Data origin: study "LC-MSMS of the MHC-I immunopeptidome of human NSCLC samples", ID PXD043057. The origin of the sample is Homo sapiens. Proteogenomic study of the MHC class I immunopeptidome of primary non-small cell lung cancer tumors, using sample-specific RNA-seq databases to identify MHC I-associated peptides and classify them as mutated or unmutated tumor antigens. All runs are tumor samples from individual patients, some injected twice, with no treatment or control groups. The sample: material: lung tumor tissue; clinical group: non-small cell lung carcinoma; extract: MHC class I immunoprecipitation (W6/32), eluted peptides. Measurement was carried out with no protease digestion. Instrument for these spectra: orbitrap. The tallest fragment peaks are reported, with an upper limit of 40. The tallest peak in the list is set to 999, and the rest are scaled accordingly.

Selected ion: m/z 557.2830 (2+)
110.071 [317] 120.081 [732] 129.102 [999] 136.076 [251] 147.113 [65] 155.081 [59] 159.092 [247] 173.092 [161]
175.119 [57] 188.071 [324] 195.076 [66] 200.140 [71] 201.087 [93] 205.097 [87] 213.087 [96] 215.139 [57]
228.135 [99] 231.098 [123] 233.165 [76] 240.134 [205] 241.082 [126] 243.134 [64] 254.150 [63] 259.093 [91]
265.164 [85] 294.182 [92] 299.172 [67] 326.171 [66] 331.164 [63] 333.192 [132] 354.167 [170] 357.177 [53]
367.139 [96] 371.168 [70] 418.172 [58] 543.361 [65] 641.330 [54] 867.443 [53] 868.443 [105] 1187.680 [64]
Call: [Gln->pyro-Glu]-QELANLEKW
Reliability: 0.99
Lower-ranked matches: none found
Modified residues: cyclisation to pyroglutamate on the N-terminus
Molecular formula: C51H76N12O16
Precursor error: +1.1 ppm
Bond coverage: 4 of 8
Source protein: Epithelial-stromal interaction protein 1 (EPSTI1, Q96J88)
Protein positions: 86-94
Residues whose order the peaks leave open: Q1-E2, A4-E7
Peak annotations:
110.071 [317][none] 120.081 [732][none] 129.102 [999][none] 136.076 [251][none] 147.113 [65][none] 155.081 [59][none] 159.092 [247][immonium W] 173.092 [161][none]
175.119 [57][none] 188.071 [324][none] 195.076 [66][none] 200.140 [71][none] 201.087 [93][none] 205.097 [87][y(1)] 213.087 [96][a(2)] 215.139 [57][none]
228.135 [99][none] 231.098 [123][none] 233.165 [76][none] 240.134 [205][none] 241.082 [126][b(2)] 243.134 [64][none] 254.150 [63][none] 259.093 [91][none]
265.164 [85][none] 294.182 [92][none] 299.172 [67][none] 326.171 [66][a(3)] 331.164 [63][none] 333.192 [132][y(2)] 354.167 [170][b(3)] 357.177 [53][none]
367.139 [96][none] 371.168 [70][none] 418.172 [58][none] 543.361 [65][none] 641.330 [54][none] 867.443 [53][none] 868.443 [105][none] 1187.680 [64][none]